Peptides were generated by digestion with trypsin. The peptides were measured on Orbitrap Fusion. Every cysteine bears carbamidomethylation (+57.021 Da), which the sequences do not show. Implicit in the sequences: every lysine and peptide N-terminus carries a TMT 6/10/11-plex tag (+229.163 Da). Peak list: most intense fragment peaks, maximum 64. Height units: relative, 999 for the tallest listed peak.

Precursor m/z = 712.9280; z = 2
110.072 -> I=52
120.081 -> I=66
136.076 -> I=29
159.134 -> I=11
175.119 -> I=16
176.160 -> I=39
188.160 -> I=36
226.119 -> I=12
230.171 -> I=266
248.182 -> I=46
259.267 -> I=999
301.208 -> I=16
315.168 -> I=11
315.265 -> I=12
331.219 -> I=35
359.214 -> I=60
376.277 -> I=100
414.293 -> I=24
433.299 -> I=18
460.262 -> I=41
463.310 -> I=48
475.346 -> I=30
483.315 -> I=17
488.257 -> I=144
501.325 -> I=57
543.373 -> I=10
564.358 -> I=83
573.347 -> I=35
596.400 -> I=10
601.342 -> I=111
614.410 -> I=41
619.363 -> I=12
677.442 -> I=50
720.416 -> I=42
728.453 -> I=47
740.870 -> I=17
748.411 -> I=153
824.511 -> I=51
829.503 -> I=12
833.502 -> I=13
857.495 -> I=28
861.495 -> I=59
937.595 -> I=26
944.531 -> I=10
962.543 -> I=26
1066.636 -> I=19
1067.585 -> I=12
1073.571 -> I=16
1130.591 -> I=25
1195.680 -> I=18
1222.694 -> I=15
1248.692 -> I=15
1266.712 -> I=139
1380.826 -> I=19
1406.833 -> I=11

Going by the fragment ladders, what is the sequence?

In neutral form, the 2+ precursor at m/z 712.9280 has a mass of 1423.841 Da.

y series | from C-terminus | start H2O + H+ (19.018):
y1 376.277: +357.259 = K(+229.16)
y2 463.310: +87.033 = S
y3 564.358: +101.048 = T
y4 677.442: +113.084 = L/I
y5 824.511: +147.069 = F
y6 937.595: +113.084 = L/I
y7 1066.636: +129.041 = E
What remains between the final y ion and the whole peptide (MH+)? 358.21 = E with the terminal +229.16

Here is the b series, read from the N-terminus and starting from a proton (1.007):
b1 359.214: +358.207 = E with the terminal +229.16
b2 488.257: +129.043 = E
b3 601.342: +113.085 = L/I
b4 748.411: +147.069 = F
b5 861.495: +113.084 = L/I
b6 962.543: +101.048 = T
Last b -> MH+ - H2O (whole peptide): 444.30 = maybe K(+229.16) + S; order not shown

The spectrum matches EELFITSK, whose calculated mass is 1423.833 Da. The mass differences alone cannot distinguish L from I.

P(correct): 90%
Interpreted peaks: y1 +K 376.277, y2 +S 463.310, y3 +T 564.358, y4 +I 677.442, y5 +F 824.511, y6 +L 937.595, y7 +E 1066.636, b1 +E 359.214, b2 +E 488.257, b3 +L 601.342, b4 +F 748.411, b5 +I 861.495, b6 +T 962.543, b6-H2O 944.531, a1 331.219, a2 460.262, a3 573.347, a4 720.416, a5 833.502, F immonium 120.081, cleaved tag 230.171